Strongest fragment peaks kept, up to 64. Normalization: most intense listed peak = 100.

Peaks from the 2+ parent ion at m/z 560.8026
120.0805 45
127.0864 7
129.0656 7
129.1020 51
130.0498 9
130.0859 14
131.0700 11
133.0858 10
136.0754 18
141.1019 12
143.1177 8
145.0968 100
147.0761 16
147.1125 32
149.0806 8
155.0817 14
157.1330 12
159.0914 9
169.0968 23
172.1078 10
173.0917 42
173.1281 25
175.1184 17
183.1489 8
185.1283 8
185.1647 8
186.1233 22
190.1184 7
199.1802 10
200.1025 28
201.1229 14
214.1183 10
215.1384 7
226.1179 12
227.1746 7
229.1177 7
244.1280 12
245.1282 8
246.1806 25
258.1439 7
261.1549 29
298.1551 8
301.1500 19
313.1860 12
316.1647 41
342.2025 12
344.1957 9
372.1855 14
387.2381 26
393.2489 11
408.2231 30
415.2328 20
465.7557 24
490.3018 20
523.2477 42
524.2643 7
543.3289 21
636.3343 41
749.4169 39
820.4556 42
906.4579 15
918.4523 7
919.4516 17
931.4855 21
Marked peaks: {"y1": 147.1125, "y2": 261.1549, "y3": 408.2231, "y4": 523.2477, "y5": 636.3343, "y6": 749.4169, "y7": 820.4556, "b2": 173.0917, "b3": 301.1500, "b4": 372.1855, "y1-H2O": 129.1020, "y1-NH3": 130.0859, "y2-NH3": 244.1280, "y8-NH3": 931.4855, "y8-H2O^2+": 465.7557, "b2-H2O": 155.0817, "a2": 145.0968, "int. AL-CO": 157.1330, "int. AQ-CO": 172.1078, "int. AL": 185.1283, "int. LL-CO": 199.1802, "int. AQ": 200.1025, "int. LD-CO": 201.1229, "int. LL": 227.1746, "int. LD": 229.1177, "int. QAL": 313.1860, "int. LLD": 342.2025, "immonium F": 120.0805}
Peptide call: TAQALLDFNK [99%]
Elemental formula: C50H81N13O16 | Share of listed intensity explained: 60% | Bond coverage: 8 of 9 | Observed mass: 1119.591 Da | Residues the ladder does not order: T1-A2

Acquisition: The sample was sourced from Marchantia polymorpha. Proteins were cut into peptides with trypsin. Instrument: Orbitrap Exploris 480; fragmentation: HCD.